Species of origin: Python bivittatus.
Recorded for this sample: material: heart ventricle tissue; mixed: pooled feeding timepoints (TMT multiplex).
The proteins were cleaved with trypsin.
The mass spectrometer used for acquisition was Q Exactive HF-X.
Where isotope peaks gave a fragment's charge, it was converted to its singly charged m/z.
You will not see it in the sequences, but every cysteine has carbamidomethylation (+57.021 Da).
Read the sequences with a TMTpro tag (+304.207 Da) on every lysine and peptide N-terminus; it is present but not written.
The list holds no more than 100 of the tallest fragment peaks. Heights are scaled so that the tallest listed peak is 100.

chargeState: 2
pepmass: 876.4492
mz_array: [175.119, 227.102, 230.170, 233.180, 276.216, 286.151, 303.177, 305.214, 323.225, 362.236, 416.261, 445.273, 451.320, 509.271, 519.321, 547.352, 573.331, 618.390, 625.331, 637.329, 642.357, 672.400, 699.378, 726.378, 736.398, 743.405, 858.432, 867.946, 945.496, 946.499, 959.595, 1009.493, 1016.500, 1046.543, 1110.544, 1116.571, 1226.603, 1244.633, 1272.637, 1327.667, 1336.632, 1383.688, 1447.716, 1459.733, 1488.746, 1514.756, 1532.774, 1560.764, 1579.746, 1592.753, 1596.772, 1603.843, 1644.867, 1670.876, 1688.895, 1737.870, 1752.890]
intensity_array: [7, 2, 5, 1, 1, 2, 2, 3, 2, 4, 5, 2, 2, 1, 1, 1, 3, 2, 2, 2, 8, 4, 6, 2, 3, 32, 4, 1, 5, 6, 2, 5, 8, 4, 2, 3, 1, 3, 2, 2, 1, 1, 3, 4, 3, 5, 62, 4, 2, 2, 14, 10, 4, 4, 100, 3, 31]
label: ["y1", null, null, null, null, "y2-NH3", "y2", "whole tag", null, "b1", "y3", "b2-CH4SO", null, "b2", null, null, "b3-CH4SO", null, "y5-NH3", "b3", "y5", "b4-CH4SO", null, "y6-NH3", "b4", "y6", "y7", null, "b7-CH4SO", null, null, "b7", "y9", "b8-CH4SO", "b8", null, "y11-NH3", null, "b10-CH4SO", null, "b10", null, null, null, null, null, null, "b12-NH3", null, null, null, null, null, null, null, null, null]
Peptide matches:
1) GM(ox)QVGTDTPEIQR 99%
Theoretical neutral mass: 1750.8844 Da | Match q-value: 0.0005 | Source protein: Nebulette isoform X1 (NEBL, A0A9F2NVJ8) | Location: 496-508 | Organism: Python bivittatus | Order not fixed by the main ion series: G5-T6, P9-E10